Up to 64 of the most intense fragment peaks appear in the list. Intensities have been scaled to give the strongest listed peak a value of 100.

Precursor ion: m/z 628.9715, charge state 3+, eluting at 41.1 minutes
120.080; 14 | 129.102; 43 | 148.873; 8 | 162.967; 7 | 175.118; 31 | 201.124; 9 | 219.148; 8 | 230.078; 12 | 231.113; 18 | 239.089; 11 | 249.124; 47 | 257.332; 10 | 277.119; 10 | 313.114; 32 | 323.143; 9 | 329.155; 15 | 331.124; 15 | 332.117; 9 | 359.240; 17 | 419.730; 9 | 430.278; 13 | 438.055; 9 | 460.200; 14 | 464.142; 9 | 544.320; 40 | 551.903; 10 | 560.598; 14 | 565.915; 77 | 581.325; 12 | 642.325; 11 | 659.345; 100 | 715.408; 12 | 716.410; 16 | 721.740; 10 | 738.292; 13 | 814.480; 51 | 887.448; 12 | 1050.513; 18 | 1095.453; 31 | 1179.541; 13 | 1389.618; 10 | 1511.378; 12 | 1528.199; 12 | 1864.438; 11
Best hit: EFVSDKEYDIDNAIAR, high
Mass error: +1.4 ppm; Taxon: Clostridioides difficile
Matched peaks: 175.118 -> y1, 359.240 -> y3, 430.278 -> y4, 544.320 -> y5, 659.345 -> y6, 887.448 -> y8, 1050.513 -> y9, 1179.541 -> y10, 277.119 -> b2, 642.325 -> y6-NH3, 1095.453 -> b9-H2O, 249.124 -> a2, 230.078 -> int DN, 460.200 -> int SDKE, 120.080 -> immonium F

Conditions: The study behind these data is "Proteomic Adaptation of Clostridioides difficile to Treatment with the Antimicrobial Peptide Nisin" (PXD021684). Origin (species): Clostridioides difficile 630. Conditions of this sample: strain: 630Δerm; genotype: wild type; material: cells; medium: brain heart infusion; treatment: none (control, before nisin); time: 0 min; extract: membrane fraction; method: Q Exactive, top10 DDA. Digestion protease: trypsin. Fragmentation = HCD.